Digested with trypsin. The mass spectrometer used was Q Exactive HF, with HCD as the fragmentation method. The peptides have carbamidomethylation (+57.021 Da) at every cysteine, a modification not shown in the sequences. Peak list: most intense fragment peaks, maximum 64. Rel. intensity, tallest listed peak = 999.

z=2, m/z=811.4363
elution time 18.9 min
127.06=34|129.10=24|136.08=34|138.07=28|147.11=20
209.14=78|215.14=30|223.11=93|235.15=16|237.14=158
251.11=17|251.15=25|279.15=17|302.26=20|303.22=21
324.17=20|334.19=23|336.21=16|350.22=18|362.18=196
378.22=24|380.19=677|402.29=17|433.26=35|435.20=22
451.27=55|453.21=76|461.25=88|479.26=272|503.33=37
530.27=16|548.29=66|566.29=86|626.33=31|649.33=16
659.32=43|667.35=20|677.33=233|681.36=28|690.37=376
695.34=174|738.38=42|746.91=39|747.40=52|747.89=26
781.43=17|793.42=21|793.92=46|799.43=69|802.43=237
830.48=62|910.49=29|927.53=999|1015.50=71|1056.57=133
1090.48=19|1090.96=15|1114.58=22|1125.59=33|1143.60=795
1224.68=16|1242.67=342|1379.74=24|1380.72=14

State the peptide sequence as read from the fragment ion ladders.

Precursor (2+) at m/z 811.4363: neutral mass 1620.858 Da.

Here is the y series, read from the C-terminus and starting from water plus a proton (19.018):
y1 147.11: +128.09 = K
y2 303.22: +156.11 = R
y3 402.29: +99.07 = V
y4 503.33: +101.04 = T
y? 830.48: +327.15 = a gap, not read here
y? 927.53: +97.05 = P
y? 1056.57: +129.04 = E
y? 1143.60: +87.03 = S
y? 1242.67: +99.07 = V
y? 1379.74: +137.07 = H
From the final y ion to the whole peptide (MH+): 242.13 = possibly E + L/I, or K + N (order not shown)

b series (read from the N-terminus; start 1.007, a proton):
b? 380.19: +379.18 = a gap, not read here
b? 479.26: +99.07 = V
b? 566.29: +87.03 = S
b? 695.34: +129.05 = E

That gives {242.13}HVSEP{327.15}TVRK; these steps do not settle the rest.

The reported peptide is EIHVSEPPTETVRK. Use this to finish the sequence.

EI weighs 242.127, for the gap of 242.13.
PTE weighs 327.143, for the gap of 327.15.
Calculated mass 1620.847 Da; observed 1620.858 Da.

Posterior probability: 99%
Marked peaks: {"y1-H2O": 129.10, "y1": 147.11, "int HV-CO": 209.14, "a2": 215.14, "int HV": 237.14, "int IH": 251.15, "y2": 303.22, "int HVS": 324.17, "int IHV": 350.22, "b3-H2O": 362.18, "b3": 380.19, "y3": 402.29, "a4": 451.27, "int HVSE": 453.21, "b4-H2O": 461.25, "b4": 479.26, "y4": 503.33, "b5-H2O": 548.29, "b5": 566.29, "a6": 667.35, "b6-H2O": 677.33, "y12-H2O²⁺": 681.36, "y12²⁺": 690.37, "b6": 695.34, "b13²⁺": 738.38, "y13²⁺": 746.91, "precursor-H2O²⁺": 802.43, "y7": 830.48, "y8-NH3": 910.49, "y8": 927.53, "y9": 1056.57, "y10-H2O": 1125.59, "y10": 1143.60, "y11-H2O": 1224.68, "y11": 1242.67, "y12": 1379.74}